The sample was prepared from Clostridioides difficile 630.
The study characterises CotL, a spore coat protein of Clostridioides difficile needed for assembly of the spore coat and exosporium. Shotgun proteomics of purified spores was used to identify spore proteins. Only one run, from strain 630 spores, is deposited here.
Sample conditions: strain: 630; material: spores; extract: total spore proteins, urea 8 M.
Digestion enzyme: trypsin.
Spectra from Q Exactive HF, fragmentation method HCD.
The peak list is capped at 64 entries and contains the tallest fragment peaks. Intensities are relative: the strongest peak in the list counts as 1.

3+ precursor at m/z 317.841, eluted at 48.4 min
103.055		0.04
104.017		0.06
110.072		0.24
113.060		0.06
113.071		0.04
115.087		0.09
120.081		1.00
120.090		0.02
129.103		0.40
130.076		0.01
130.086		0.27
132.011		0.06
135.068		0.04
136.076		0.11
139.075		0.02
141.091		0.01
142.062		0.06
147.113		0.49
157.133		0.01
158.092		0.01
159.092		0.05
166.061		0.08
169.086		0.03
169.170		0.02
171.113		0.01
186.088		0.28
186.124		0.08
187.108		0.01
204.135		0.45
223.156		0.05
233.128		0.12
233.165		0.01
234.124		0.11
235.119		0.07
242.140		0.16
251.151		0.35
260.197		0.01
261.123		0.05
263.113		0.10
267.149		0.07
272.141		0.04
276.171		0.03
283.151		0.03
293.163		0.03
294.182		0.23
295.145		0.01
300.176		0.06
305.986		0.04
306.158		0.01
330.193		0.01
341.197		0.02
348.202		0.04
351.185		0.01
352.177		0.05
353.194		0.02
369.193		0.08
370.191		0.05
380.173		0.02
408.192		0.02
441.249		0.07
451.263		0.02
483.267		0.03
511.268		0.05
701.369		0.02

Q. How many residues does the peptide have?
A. Residue count: 7.

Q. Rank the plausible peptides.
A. LHPYFFK (almost certain)

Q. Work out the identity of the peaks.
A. imm. H 110.07, imm. F 120.08, y(1)-H2O 129.10, y(1)-NH3 130.09, imm. Y 136.08, y(1) 147.11, a(2) 223.16, internal-PY-CO 233.13, internal-HP 235.12, b(2) 251.15, internal-PY 261.12, internal-FF-CO 267.15, y(2)-H2O 276.17, y(2) 294.18, internal-FF 295.15, b(3)-H2O 330.19, b(3) 348.20, y(5)++ 351.19, internal-PYF 408.19, y(3) 441.25, b(4) 511.27, y(5) 701.37

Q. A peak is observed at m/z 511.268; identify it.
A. At m/z 511.268 the ion is b(4), which denotes the first 4 residues (LHPY), charge 1+.

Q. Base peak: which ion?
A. The ion observed at m/z 120.081 is imm. F. It represents the immonium ion of phenylalanine.

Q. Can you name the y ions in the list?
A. y1, y2, y3 and y5.

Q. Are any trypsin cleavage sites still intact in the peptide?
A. None were missed.